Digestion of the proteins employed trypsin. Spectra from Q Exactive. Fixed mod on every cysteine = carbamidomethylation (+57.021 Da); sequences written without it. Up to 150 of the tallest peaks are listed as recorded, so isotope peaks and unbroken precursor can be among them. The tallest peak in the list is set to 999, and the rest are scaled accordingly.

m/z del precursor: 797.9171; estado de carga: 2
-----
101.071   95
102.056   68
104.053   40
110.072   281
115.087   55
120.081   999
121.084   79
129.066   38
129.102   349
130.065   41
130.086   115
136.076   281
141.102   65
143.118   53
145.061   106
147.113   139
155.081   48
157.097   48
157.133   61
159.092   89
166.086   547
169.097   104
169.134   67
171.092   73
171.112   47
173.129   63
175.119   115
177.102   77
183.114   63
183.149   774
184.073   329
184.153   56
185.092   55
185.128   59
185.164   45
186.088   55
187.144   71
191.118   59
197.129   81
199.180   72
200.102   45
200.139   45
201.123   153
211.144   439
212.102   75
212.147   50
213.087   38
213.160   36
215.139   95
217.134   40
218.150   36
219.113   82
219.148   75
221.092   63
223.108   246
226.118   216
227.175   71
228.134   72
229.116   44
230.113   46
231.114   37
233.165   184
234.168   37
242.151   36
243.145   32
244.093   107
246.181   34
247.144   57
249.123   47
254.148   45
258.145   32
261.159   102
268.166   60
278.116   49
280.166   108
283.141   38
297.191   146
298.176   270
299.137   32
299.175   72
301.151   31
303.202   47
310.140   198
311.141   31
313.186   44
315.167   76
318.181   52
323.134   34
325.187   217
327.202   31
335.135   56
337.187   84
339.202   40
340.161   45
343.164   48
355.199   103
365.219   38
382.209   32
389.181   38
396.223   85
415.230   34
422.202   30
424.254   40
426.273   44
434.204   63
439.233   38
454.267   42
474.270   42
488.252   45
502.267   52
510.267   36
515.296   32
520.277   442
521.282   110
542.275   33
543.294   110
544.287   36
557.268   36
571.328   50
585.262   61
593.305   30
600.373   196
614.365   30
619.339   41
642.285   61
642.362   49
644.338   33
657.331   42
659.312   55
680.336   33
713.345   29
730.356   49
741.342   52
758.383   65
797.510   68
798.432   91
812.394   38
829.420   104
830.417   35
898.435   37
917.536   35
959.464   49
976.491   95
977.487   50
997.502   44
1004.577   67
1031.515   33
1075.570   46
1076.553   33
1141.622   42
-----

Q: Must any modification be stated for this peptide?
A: No modifications to list.

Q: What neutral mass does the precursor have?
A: Evaluating 2 × (m/z − 1.00728) gives 1593.820 Da.

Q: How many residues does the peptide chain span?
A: A total of 16 residues.

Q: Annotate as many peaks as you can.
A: imm(F) 120.081; imm(F)+i 121.084; a2 129.102; imm(Y) 136.076; b2 157.097; y1 166.086; y2 223.108; internal PAG 226.118; internal AGV 228.134; internal ISG 258.145; internal PIS-H2O 280.166; internal NPA 283.141; internal PIS 298.176; y3 310.140; y3+i 311.141; internal VAF 318.181; internal PAGV 325.187; internal GYN 335.135; internal NPAG 340.161; internal PISG 355.199; internal PAGVA 396.223; b4 434.204; y5-H2O 502.267; y5 520.277; y5+i 521.282; internal PAGVAF 543.294; b6-NH3 585.262; b7-NH3 642.285; b7 659.312; b8 758.383; b9-NH3 812.394; b9 829.420; b9+i 830.417; b10-NH3 959.464; b10 976.491; b10+i 977.487

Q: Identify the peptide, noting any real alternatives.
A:
1. VGYNPAGVAFVPISGF: 0.99